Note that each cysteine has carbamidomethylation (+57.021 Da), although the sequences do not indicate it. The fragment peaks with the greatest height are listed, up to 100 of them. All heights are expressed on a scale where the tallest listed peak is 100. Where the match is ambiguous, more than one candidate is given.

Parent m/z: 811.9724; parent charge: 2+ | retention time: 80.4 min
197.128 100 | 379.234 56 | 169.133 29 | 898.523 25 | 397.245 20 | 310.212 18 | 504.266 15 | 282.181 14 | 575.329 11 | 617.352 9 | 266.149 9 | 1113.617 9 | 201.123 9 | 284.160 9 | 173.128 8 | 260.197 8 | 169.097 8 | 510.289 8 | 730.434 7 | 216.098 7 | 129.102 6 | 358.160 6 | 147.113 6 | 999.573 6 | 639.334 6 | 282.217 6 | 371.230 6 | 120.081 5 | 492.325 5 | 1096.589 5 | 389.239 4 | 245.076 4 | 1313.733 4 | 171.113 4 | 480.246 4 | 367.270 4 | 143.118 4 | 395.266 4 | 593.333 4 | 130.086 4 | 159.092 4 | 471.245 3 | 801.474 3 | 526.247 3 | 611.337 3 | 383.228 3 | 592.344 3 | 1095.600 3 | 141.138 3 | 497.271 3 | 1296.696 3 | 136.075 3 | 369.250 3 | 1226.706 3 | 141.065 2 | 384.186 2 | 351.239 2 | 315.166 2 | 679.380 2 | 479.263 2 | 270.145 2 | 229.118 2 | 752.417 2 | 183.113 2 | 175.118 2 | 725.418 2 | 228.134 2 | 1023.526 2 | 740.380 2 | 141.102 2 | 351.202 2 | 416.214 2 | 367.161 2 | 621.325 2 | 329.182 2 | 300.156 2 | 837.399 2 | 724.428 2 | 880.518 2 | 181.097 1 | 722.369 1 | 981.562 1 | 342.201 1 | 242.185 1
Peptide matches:
1. (+26.02)-LGISLNTPALIDELK - 90%
Modified residues: an acetaldehyde adduct on the N-terminus | Theoretical neutral mass: 1621.9291 Da | Error: +0.7 ppm | Explained intensity: 82% | Cleavages seen: 13 of 14 | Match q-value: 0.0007 | Source protein: Aspartate ammonia-lyase, putative (TDE_1993, Q73L72) | Protein's organism: Treponema denticola | Measured neutral mass: 1621.930 Da
Peak annotations: y_1 (147.113), y_2 (260.197), y_3 (389.239), y_4 (504.266), y_5 (617.352), y_6 (730.434), y_7 (801.474), y_8 (898.523), y_9 (999.573), y_10 (1113.617), y_11 (1226.706), y_12 (1313.733), b_2 (197.128), b_3 (310.212), b_4 (397.245), b_7 (725.418), y_1-H2O (129.102), y_1-NH3 (130.086), y_2-H2O (242.185), y_3-H2O (371.230), y_8-H2O (880.518), y_9-H2O (981.562), y_10-H2O (1095.600), y_10-NH3 (1096.589), y_12-NH3 (1296.696), b_4-H2O (379.234), a_2 (169.133), a_3 (282.217), a_4 (369.250), PA-CO internal (141.102), GI-CO internal (143.118), PA internal (169.097), GI internal (171.113), IS-CO internal (173.128), IS-H2O internal (183.113), IS internal (201.123), NT internal (216.098), LN internal (228.134), ID internal (229.118), DE internal (245.076), TPA internal (270.145), PAL internal (282.181), SLN internal (315.166), LNT internal (329.182), LID internal (342.201), IDE internal (358.160), TPAL internal (383.228), NTPA internal (384.186), PALI internal (395.266), SLNT internal (416.214), LIDE internal (471.245), PALID internal (510.289), PALIDE internal (639.334)

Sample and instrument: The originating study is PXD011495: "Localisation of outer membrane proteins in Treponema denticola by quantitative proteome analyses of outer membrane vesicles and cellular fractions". Origin (species): Treponema denticola ATCC 35405. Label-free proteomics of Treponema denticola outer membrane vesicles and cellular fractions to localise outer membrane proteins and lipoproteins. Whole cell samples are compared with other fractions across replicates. SDS-PAGE for 6 min, in-gel trypsin digestion, Orbitrap (Q Exactive) LC-MS/MS, label-free quantification with MaxQuant. The sample: strain: ATCC 35405. The sample was digested using trypsin. Mass spectrometer: Q Exactive.